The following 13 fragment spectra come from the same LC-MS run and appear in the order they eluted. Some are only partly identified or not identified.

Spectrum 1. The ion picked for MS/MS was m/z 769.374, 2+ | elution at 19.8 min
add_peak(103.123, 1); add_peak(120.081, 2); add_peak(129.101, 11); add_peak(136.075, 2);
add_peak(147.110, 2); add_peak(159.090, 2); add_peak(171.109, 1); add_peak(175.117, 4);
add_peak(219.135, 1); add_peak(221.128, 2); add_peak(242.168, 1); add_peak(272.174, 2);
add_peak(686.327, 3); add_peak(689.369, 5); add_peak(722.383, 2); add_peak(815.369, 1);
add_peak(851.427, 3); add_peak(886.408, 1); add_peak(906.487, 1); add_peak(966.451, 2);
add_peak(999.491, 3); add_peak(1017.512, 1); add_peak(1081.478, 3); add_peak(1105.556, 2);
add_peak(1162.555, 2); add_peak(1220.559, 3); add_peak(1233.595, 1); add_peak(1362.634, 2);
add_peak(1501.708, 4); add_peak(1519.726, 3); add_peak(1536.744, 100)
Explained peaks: 136.075 is Imm-Y, 159.090 is Imm-W, 175.117 is y1, 272.174 is a2, 686.327 is b5, 722.383 is y6, 815.369 is b6, 851.427 is y7, 886.408 is b7, 966.451 is y8, 999.491 is b8, 1081.478 is y9, 1162.555 is b9, 1220.559 is y10-NH3, 1233.595 is b10, 1362.634 is b11, 1536.744 is precursor
Proposed sequence: WIRDDEALYAER picked at isotope +1
Confidence: firm, 99%
Alternative assignments: -
Formula: C68H101N19O22
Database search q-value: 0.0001

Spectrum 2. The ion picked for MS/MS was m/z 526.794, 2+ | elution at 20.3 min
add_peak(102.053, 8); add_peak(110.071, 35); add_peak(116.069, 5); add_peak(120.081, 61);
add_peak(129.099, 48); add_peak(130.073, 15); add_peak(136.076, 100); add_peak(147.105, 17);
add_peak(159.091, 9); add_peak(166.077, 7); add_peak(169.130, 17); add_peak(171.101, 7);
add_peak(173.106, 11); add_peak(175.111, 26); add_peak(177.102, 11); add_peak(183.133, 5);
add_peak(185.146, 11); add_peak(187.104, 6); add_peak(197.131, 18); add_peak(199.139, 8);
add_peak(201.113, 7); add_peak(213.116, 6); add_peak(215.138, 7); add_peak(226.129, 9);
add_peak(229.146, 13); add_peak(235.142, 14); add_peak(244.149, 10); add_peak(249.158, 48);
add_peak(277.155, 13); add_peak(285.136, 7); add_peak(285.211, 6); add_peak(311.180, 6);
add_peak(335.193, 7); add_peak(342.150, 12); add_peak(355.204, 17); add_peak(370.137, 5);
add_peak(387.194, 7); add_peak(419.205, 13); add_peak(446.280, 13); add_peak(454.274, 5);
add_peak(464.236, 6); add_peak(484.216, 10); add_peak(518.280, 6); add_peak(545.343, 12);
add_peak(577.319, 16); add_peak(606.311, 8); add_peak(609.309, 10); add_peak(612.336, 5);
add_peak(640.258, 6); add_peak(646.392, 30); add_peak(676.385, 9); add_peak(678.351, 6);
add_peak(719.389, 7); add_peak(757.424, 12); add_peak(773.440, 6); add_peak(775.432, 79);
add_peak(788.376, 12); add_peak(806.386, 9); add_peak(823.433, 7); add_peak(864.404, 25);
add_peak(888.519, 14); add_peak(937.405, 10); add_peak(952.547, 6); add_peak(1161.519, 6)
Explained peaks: 136.076 is Imm-Y, 249.158 is a2, 277.155 is b2, 446.280 is y4, 545.343 is y5, 606.311 is b5, 646.392 is y6, 757.424 is y7-H2O, 775.432 is y7, 888.519 is y8
Proposed sequence: YLETVSAIR picked at isotope +1
Confidence: firm, 99%
Alternative assignments: -
Formula: C47H78N12O15
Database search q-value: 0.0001

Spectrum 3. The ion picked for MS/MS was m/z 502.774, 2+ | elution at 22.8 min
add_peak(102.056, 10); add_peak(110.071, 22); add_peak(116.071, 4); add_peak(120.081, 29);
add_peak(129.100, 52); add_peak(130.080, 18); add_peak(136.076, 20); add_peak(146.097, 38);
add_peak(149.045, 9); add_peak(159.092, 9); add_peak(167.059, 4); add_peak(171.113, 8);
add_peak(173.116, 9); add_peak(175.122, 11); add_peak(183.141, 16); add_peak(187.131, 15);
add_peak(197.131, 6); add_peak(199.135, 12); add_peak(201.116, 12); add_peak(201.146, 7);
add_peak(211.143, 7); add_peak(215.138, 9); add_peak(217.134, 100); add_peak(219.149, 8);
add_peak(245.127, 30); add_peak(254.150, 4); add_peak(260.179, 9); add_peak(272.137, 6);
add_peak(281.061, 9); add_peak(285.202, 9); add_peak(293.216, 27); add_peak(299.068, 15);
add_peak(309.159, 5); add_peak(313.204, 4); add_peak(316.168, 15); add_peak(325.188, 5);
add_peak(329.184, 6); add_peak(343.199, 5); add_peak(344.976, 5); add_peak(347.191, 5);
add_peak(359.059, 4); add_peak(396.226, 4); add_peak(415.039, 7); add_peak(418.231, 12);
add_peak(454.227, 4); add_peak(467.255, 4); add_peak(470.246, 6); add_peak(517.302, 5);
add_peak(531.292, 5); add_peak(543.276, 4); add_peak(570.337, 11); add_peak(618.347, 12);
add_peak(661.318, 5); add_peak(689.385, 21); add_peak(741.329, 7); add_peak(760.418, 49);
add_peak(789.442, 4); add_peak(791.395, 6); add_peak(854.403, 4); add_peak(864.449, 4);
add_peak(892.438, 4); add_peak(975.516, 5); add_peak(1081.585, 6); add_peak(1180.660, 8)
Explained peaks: 102.056 is Imm-E, 120.081 is Imm-F, 217.134 is a2, 245.127 is b2, 316.168 is b3, 329.184 is y3-H2O, 343.199 is AATV internal, 347.191 is y3, 418.231 is y4, 470.246 is b5-H2O, 517.302 is y5, 618.347 is y6, 689.385 is y7, 760.418 is y8
Proposed sequence: [Delta:H(2)C(2)]-AFAATVAEAK
Confidence: fair, 75%
Alternative assignments: something unlisted - speculative, 25%

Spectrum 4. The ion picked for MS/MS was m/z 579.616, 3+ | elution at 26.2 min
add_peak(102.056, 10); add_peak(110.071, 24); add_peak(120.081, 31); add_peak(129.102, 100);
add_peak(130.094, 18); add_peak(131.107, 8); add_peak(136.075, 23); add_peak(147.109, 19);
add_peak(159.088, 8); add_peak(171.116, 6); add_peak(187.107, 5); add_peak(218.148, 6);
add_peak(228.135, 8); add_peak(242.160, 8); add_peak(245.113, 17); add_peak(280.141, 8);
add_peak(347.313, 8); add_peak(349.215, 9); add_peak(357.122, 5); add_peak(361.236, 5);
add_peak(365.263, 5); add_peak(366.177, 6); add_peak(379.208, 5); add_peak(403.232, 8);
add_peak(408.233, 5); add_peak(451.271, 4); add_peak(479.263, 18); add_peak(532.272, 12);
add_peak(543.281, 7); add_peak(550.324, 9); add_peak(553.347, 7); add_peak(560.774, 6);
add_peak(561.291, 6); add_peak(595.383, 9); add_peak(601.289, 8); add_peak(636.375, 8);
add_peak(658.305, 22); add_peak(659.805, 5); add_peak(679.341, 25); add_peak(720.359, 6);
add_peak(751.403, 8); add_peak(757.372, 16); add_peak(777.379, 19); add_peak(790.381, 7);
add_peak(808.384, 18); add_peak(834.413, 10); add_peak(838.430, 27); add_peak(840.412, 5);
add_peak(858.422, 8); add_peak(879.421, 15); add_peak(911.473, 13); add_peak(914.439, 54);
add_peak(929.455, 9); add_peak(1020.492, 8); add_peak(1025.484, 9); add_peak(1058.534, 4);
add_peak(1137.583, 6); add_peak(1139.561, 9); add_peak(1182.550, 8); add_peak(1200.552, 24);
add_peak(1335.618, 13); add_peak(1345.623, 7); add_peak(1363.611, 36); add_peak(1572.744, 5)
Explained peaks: 102.056 is Imm-E, 120.081 is Imm-F, 129.102 is y1-H2O, 218.148 is y2, 403.232 is y4, 532.272 is y5, 543.281 is b5, 658.305 is b6, 679.341 is y6, 757.372 is b7, 790.381 is y7-H2O, 808.384 is y7, 840.412 is b8-H2O, 858.422 is b8, 879.421 is y8, 929.455 is b9, 1363.611 is y13-NH3
Proposed sequence: KLN[Deamidated]GEDVTAEFEANAK
Confidence: good, 95%
Alternative assignments: -
Formula: C74H117N19O29
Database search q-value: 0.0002

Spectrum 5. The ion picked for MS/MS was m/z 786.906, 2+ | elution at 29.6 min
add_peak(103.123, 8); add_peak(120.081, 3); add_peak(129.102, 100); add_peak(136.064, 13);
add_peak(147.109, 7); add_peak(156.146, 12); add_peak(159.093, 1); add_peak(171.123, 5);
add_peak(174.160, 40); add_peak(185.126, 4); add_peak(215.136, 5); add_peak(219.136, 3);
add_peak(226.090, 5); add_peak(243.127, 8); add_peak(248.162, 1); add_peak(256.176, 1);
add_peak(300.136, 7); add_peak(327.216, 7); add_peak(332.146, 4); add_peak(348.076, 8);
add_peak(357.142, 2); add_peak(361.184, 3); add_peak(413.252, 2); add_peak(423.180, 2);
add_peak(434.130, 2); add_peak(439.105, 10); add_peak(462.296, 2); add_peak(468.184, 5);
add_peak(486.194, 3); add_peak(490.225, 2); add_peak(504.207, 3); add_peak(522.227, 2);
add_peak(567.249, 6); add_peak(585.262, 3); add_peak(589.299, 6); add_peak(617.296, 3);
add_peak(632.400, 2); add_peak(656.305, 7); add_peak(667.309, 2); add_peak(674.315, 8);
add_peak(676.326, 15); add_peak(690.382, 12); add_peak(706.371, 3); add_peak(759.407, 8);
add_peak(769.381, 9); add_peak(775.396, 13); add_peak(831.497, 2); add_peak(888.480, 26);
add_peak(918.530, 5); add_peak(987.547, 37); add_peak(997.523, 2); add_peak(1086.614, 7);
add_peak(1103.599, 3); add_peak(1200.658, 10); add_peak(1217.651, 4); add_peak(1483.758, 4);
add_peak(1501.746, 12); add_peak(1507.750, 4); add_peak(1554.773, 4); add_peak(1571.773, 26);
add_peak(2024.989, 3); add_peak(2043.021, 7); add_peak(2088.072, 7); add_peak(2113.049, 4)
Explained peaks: 361.184 is y3, 468.184 is b4-H2O, 486.194 is b4, 490.225 is y4, 567.249 is b5-H2O, 585.262 is b5, 589.299 is y5, 667.309 is b6-NH3, 676.326 is y6, 775.396 is y7, 888.480 is y8, 987.547 is y9, 1086.614 is y10, 1200.658 is y11
Proposed sequence: ENQNVVLVSVEGER picked at isotope +1
Confidence: firm, 99%
Alternative assignments: -
Formula: C65H110N20O25
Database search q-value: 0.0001

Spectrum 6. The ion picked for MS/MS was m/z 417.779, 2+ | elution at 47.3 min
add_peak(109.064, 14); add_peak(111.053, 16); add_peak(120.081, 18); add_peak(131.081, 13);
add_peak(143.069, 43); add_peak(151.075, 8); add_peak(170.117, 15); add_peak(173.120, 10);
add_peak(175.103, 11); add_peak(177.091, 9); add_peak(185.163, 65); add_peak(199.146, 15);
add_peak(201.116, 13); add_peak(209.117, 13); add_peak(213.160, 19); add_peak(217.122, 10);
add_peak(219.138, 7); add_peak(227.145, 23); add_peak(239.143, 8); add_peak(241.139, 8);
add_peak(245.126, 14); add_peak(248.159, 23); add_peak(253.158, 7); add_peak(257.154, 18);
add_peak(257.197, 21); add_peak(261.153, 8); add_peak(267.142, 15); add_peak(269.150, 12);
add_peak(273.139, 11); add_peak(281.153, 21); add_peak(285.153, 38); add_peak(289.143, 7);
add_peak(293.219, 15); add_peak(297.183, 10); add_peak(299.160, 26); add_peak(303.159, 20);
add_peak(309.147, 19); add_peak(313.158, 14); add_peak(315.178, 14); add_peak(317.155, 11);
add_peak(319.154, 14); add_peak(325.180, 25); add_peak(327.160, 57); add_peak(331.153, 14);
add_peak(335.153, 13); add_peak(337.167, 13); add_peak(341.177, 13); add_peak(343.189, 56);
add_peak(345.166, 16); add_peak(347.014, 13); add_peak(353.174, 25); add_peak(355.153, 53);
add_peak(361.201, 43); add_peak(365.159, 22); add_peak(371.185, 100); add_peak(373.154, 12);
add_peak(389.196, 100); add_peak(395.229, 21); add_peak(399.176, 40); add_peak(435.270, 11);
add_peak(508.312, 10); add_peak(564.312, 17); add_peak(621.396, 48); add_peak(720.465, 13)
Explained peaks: 120.081 is Imm-F, 185.163 is a2, 213.160 is b2, 248.159 is y2, 395.229 is y3, 508.312 is y4, 621.396 is y5, 720.465 is y6
Proposed sequence: LVLLFTK picked at isotope +1
Confidence: fair, 80%
Alternative assignments: something unlisted - speculative, 20%

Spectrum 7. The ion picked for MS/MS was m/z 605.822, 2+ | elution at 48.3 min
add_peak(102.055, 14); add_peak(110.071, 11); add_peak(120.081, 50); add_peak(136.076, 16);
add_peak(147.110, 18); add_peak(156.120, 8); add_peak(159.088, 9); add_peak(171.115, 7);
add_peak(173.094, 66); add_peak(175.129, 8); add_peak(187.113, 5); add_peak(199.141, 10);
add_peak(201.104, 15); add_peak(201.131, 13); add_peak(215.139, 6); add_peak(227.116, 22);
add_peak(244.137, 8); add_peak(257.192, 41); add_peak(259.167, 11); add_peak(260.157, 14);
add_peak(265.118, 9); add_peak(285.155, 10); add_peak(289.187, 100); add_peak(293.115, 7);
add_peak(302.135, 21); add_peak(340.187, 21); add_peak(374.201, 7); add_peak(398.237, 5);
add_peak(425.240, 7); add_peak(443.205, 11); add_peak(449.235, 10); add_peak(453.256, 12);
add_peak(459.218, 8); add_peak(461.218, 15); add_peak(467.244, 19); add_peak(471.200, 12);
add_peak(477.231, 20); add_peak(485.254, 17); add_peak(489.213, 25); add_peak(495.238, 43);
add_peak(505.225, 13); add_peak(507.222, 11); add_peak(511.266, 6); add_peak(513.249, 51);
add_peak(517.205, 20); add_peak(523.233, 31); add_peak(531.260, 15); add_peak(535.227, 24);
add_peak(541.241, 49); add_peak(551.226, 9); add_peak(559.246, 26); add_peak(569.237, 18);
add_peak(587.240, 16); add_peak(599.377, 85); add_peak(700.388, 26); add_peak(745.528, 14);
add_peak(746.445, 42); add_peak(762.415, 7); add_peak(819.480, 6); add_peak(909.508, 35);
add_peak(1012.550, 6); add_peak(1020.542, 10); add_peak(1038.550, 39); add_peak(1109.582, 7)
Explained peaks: nothing assigned
Proposed sequence: no reliable match

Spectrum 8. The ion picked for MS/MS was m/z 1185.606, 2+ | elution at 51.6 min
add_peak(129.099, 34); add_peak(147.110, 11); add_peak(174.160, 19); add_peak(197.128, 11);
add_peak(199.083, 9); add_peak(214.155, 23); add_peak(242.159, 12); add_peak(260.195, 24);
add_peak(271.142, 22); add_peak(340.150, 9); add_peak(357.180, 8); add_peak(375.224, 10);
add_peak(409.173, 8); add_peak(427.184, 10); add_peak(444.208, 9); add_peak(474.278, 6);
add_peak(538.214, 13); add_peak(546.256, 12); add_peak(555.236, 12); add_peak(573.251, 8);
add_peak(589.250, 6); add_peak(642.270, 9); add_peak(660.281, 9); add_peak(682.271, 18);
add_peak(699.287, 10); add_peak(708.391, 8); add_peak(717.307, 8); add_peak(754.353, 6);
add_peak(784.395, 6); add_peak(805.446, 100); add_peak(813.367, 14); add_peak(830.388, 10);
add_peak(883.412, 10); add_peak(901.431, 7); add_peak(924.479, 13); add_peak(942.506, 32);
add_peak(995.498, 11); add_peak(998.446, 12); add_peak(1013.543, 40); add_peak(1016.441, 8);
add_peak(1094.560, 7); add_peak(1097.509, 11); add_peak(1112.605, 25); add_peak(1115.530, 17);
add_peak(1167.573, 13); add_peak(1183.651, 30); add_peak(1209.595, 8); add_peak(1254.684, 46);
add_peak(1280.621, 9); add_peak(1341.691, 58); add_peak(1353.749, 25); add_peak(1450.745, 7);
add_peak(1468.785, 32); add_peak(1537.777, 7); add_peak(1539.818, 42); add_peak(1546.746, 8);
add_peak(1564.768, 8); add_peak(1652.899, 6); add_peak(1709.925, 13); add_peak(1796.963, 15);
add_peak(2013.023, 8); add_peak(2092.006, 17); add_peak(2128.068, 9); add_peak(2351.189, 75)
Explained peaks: 147.110 is y1, 214.155 is a2, 260.195 is y2, 340.150 is b3-NH3, 357.180 is b3, 375.224 is y3, 427.184 is b4-NH3, 444.208 is b4, 546.256 is PSFVD internal, 555.236 is b5-H2O, 573.251 is b5, 642.270 is b6-H2O, 660.281 is b6, 699.287 is b7-H2O, 708.391 is y6, 717.307 is b7, 805.446 is y7, 813.367 is b8-NH3, 830.388 is b8, 883.412 is b9-H2O, 901.431 is b9, 924.479 is y8-H2O, 942.506 is y8, 998.446 is b10-H2O, 1013.543 is y9, 1016.441 is b10, 1097.509 is b11-H2O, 1112.605 is y10, 1115.530 is b11, 1183.651 is y11, 1254.684 is y12, 1353.749 is y13, 1450.745 is y14-H2O, 1468.785 is y14, 1539.818 is y15, 1546.746 is b16-H2O, 1564.768 is b16, 1652.899 is y16, 1709.925 is y17, 1796.963 is y18, 2013.023 is y20, 2092.006 is b21-H2O, 2128.068 is y21
Proposed sequence: QIDSESGLADVAAVAHPSFVDIK picked at isotope +1
Confidence: firm, 99%
Alternative assignments: -
Formula: C104H165N27O36
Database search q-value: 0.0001

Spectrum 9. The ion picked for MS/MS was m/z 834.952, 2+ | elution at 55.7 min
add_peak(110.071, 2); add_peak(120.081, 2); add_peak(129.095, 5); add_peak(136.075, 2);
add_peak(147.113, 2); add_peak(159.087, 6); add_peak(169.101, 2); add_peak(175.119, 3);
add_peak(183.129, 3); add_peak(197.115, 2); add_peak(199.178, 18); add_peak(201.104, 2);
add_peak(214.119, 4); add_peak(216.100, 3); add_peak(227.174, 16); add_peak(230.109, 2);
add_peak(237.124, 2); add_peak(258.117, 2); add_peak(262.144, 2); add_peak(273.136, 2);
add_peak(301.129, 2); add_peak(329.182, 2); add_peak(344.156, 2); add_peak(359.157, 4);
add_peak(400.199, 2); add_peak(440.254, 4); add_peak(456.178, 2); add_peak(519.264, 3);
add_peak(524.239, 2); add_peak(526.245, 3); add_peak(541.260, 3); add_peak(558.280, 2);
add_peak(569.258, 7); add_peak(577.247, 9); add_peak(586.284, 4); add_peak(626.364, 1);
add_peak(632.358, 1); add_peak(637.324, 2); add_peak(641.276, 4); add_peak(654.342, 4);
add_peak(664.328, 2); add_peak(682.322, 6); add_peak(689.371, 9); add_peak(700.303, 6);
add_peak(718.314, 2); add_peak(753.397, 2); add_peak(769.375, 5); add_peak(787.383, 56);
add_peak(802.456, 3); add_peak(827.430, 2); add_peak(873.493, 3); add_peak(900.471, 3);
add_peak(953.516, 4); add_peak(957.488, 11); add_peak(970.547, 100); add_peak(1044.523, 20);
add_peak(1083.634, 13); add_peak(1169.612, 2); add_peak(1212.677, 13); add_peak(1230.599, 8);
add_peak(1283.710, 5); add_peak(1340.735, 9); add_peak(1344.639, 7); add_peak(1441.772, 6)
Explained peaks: nothing assigned
Proposed sequence: no peptide assigned

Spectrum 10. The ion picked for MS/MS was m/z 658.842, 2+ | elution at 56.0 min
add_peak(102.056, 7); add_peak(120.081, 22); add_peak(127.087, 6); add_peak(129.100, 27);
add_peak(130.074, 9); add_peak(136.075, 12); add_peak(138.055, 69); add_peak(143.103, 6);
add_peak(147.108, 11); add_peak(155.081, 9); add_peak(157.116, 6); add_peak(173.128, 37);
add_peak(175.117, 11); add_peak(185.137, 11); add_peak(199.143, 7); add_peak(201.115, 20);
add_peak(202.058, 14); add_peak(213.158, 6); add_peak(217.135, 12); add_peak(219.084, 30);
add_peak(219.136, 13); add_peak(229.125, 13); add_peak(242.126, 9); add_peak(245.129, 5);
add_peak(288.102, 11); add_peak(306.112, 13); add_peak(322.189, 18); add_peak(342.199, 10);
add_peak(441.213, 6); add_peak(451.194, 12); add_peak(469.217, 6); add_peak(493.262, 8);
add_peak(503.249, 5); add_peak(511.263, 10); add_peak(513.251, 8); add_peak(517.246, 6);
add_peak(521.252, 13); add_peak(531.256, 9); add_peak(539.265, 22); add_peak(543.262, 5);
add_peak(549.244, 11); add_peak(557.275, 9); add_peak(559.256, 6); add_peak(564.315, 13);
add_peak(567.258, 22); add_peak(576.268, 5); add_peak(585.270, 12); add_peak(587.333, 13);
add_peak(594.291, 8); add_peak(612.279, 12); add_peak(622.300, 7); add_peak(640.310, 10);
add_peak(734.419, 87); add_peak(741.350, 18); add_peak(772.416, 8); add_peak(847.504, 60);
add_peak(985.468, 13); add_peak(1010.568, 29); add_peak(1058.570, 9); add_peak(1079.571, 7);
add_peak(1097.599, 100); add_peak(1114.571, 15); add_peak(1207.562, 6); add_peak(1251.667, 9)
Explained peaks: 102.056 is Imm-E, 120.081 is Imm-F, 136.075 is Imm-Y, 155.081 is b2-CH4SO, 175.117 is y1, 288.102 is b3-H2O, 306.112 is b3, 322.189 is y2, 564.315 is y4, 734.419 is y6, 847.504 is y7, 1010.568 is y8, 1097.599 is y9
Proposed sequence: AM[Oxidation]SYIGLLEFR picked at isotope +1
Confidence: firm, 99%
Alternative assignments: -
Formula: C60H94N14O17S
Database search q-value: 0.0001

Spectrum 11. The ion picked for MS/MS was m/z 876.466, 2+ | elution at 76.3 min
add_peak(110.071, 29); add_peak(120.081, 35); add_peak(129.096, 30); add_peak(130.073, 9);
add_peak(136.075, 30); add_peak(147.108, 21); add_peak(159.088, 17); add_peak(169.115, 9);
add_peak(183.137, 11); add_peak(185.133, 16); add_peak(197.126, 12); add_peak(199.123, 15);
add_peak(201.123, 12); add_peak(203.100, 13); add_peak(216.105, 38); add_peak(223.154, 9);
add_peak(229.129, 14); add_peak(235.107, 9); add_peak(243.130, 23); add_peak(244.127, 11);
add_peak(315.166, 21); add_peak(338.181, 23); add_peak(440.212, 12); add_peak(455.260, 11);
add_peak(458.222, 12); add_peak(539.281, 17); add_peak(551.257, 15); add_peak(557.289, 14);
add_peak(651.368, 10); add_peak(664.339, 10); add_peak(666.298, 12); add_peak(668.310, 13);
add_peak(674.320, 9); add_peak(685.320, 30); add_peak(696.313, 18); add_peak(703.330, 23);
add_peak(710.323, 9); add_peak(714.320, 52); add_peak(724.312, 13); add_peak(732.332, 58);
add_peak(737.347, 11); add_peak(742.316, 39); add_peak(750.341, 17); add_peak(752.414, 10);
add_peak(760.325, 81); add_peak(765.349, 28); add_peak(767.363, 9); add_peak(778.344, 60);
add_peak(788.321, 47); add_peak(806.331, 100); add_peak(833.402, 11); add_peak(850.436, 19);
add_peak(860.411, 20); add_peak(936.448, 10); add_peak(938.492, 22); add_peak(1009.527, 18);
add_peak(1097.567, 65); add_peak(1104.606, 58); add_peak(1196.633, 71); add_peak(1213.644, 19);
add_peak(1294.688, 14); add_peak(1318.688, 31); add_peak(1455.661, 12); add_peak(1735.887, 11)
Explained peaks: nothing assigned
Proposed sequence: unassigned

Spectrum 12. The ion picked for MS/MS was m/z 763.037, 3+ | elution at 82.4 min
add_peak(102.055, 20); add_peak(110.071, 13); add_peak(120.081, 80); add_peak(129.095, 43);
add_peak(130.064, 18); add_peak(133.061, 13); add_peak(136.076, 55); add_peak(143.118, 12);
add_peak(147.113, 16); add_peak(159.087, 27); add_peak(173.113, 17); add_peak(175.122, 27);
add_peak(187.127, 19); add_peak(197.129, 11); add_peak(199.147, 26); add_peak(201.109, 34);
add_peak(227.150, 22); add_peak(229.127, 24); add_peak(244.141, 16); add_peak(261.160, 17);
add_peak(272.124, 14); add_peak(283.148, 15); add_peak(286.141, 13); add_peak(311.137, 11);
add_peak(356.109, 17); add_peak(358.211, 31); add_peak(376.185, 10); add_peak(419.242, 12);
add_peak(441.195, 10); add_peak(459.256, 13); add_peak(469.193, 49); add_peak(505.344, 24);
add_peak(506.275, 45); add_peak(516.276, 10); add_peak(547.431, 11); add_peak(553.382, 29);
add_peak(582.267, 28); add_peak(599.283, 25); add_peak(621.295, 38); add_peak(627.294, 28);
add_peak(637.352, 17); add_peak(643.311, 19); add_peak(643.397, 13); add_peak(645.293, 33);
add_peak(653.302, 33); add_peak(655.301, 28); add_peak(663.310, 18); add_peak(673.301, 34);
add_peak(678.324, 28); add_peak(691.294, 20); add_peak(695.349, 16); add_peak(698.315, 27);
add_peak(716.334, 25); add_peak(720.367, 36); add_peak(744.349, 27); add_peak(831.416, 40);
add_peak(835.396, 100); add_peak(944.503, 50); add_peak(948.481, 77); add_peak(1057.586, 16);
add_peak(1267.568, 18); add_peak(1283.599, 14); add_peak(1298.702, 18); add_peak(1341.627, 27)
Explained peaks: 102.055 is Imm-E, 120.081 is Imm-F, 136.076 is Imm-Y, 175.122 is y1, 272.124 is AEA internal, 283.148 is a2, 286.141 is DGL internal, 311.137 is b2, 419.242 is y3, 506.275 is y4, 582.267 is b5, 621.295 is y5, 695.349 is b6, 720.367 is y6, 835.396 is y7, 948.481 is y8
Proposed sequence: YFAEAIAEASDGLLDVDSPFR picked at isotope +1
Confidence: firm, 99%
Alternative assignments: -
Formula: C103H152N24O35
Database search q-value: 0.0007

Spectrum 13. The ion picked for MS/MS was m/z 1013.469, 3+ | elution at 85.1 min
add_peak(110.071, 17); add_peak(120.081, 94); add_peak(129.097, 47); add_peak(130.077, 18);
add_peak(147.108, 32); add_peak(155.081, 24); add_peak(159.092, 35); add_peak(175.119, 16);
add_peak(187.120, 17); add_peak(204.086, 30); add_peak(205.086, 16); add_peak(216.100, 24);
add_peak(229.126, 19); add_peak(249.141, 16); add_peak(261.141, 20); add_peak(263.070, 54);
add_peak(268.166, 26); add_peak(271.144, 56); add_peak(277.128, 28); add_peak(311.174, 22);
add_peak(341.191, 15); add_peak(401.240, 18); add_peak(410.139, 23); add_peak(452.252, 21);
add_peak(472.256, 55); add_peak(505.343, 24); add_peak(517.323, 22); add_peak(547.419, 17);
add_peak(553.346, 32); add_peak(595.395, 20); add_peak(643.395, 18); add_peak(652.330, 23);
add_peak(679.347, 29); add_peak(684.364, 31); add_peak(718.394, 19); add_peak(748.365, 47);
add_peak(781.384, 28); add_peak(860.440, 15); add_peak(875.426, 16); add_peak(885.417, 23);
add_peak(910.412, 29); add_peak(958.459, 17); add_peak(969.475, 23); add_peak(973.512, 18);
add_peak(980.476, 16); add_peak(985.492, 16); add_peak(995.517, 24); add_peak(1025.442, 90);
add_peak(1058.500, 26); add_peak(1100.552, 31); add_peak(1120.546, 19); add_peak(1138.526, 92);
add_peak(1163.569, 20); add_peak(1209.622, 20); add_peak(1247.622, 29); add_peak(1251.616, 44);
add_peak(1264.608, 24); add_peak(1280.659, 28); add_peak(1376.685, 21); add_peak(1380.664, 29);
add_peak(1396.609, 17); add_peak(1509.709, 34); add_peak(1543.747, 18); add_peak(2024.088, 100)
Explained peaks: 120.081 is Imm-F, 263.070 is b2, 410.139 is b3, 452.252 is y4, 652.330 is y6, 781.384 is y7, 910.412 is y8, 1025.442 is y9, 1138.526 is y10, 1251.616 is y11, 1380.664 is y12, 1396.609 is b12, 1509.709 is b13
Proposed sequence: DM[Oxidation]FPEVAKDPSYLFEILDEEEASFAK picked at isotope +2
Confidence: good, 90%
Alternative assignments: -
Formula: C138H202N28O47S
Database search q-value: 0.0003

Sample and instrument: The protease here was trypsin.